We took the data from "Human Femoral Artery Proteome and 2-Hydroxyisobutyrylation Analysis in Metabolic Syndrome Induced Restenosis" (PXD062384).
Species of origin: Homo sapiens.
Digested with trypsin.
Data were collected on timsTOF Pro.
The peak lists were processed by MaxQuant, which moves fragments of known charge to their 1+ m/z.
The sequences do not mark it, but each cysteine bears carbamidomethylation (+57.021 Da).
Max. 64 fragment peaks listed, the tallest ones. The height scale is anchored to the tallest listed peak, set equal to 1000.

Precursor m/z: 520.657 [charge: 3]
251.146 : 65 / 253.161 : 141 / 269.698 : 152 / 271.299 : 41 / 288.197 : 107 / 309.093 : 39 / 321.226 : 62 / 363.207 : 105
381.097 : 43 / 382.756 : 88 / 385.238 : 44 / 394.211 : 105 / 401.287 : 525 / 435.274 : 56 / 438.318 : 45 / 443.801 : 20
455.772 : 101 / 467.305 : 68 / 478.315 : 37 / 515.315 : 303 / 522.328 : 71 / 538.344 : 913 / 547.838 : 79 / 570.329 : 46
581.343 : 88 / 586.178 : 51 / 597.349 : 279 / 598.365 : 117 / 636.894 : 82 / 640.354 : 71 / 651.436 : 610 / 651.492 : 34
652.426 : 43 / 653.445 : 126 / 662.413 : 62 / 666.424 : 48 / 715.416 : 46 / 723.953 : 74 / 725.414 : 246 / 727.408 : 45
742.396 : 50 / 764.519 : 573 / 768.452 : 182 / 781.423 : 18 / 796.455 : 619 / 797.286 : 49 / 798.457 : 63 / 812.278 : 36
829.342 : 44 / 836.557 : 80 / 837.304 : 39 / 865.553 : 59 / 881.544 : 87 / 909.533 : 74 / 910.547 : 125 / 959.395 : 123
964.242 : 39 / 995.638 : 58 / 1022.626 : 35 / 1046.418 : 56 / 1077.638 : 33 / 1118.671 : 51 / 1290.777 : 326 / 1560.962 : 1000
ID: IRPVMQALLHIIR [very high, 99%]
Elemental formula: C71H126N22O15S
Calculated mass: 1558.9494 Da
Species: Homo sapiens
Order not fixed by the main ion series: P3-V4, I12-R13
Fragment ions:
251.146 : 65 (?) / 253.161 : 141 (b2-NH3) / 269.698 : 152 (?) / 271.299 : 41 (?) / 288.197 : 107 (?) / 309.093 : 39 (?) / 321.226 : 62 (?) / 363.207 : 105 (b6++)
381.097 : 43 (?) / 382.756 : 88 (y6++) / 385.238 : 44 (?) / 394.211 : 105 (?) / 401.287 : 525 (y3) / 435.274 : 56 (int. ALLH) / 438.318 : 45 (?) / 443.801 : 20 (?)
455.772 : 101 (?) / 467.305 : 68 (?) / 478.315 : 37 (?) / 515.315 : 303 (?) / 522.328 : 71 (?) / 538.344 : 913 (y4) / 547.838 : 79 (y9++) / 570.329 : 46 (?)
581.343 : 88 (?) / 586.178 : 51 (?) / 597.349 : 279 (b5) / 598.365 : 117 (?) / 636.894 : 82 (b11++) / 640.354 : 71 (int. PVMQAL) / 651.436 : 610 (y5) / 651.492 : 34 (?)
652.426 : 43 (?) / 653.445 : 126 (?) / 662.413 : 62 (?) / 666.424 : 48 (?) / 715.416 : 46 (y12-NH3++) / 723.953 : 74 (y12++) / 725.414 : 246 (b6) / 727.408 : 45 (?)
742.396 : 50 (?) / 764.519 : 573 (y6) / 768.452 : 182 (?) / 781.423 : 18 (?) / 796.455 : 619 (b7) / 797.286 : 49 (?) / 798.457 : 63 (?) / 812.278 : 36 (?)
829.342 : 44 (?) / 836.557 : 80 (?) / 837.304 : 39 (?) / 865.553 : 59 (?) / 881.544 : 87 (a8) / 909.533 : 74 (b8) / 910.547 : 125 (?) / 959.395 : 123 (?)
964.242 : 39 (?) / 995.638 : 58 (?) / 1022.626 : 35 (b9) / 1046.418 : 56 (?) / 1077.638 : 33 (y9-NH3) / 1118.671 : 51 (?) / 1290.777 : 326 (y11) / 1560.962 : 1000 (?)